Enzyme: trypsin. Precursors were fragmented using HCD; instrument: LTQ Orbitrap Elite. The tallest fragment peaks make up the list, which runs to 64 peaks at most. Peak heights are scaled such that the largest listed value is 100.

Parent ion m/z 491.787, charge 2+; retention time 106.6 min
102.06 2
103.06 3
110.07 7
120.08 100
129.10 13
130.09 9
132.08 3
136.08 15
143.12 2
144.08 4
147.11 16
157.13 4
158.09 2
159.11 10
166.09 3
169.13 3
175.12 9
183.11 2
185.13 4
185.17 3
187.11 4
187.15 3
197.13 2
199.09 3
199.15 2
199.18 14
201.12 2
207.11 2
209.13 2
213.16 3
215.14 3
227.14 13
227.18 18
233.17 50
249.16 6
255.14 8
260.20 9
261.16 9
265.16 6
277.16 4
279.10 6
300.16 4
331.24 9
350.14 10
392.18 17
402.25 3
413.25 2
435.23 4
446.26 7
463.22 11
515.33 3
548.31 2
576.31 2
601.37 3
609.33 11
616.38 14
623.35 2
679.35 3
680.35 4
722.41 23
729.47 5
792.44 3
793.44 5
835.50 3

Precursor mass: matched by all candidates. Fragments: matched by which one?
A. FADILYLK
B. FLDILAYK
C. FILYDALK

C, namely FILYDALK. The matched b and y ions number 3 for A, 4 for B and 8 for C.

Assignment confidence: firm, 99%
Marked peaks: 120.08 is F immonium; 129.10 is y(1)-H2O; 130.09 is y(1)-NH3; 136.08 is Y immonium; 147.11 is y(1); 157.13 is int(AL-CO); 185.13 is int(AL); 199.18 is int(IL-CO); 227.18 is int(IL); 233.17 is a(2); 249.16 is int(LY-CO); 260.20 is y(2); 261.16 is b(2); 277.16 is int(LY); 279.10 is int(YD); 300.16 is int(DAL); 331.24 is y(3); 350.14 is int(YDA); 392.18 is int(LYD); 446.26 is y(4); 463.22 is int(LYDA); 609.33 is y(5); 722.41 is y(6); 835.50 is y(7)